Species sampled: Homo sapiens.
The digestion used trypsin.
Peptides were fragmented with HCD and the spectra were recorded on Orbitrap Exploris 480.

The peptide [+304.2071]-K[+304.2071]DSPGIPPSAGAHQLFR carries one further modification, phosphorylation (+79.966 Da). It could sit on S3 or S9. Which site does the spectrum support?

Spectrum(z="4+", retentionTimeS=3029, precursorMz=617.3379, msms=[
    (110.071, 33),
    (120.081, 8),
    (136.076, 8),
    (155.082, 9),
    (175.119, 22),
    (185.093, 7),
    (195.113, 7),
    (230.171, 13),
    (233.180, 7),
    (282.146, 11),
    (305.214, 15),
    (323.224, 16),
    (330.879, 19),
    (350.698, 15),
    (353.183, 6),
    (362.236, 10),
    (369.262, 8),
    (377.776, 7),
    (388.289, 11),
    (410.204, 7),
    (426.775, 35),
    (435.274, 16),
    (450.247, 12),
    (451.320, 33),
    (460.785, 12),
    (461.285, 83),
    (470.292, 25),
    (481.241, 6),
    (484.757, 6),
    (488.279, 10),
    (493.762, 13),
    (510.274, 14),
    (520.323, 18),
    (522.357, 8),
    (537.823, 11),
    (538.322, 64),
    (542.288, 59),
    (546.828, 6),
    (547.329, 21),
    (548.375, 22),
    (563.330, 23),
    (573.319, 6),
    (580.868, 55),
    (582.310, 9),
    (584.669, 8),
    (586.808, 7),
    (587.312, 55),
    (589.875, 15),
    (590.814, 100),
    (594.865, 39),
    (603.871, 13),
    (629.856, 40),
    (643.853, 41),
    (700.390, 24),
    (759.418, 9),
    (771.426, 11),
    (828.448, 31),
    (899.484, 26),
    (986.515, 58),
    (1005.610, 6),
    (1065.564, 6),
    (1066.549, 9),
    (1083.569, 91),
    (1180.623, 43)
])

Fits S3, not S9: y10++ at 542.288, y11++ at 590.814 and y10+ at 1083.569. The site of modification is S3; the peptide is [+304.2071]-K[+304.2071]DS[+79.9663]PGIPPSAGAHQLFR.

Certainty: 99%
Fragment ions: 175.119 -> y1+, 435.274 -> y3+, 563.330 -> y4+, 700.390 -> y5+, 350.698 -> y5++, 771.426 -> y6+, 828.448 -> y7+, 899.484 -> y8+, 450.247 -> y8++, 986.515 -> y9+, 493.762 -> y9++, 1083.569 -> y10+, 542.288 -> y10++, 1180.623 -> y11+, 590.814 -> y11++, 369.262 -> b1++, 426.775 -> b2++, 510.274 -> b3++, 587.312 -> b5++, 643.853 -> b6++, 484.757 -> y9-H2O++, 1065.564 -> y10-H2O+, 1066.549 -> y10-NH3+, 461.285 -> b3-H3PO4++, 538.322 -> b5-H3PO4++, 594.865 -> b6-H3PO4++, 155.082 -> internal PG, 185.093 -> internal PS, 195.113 -> internal PP, 282.146 -> internal PPS, 353.183 -> internal PPSA, 410.204 -> internal PPSAG, 481.241 -> internal PPSAGA, 110.071 -> H immonium, 120.081 -> F immonium, 305.214 -> whole tag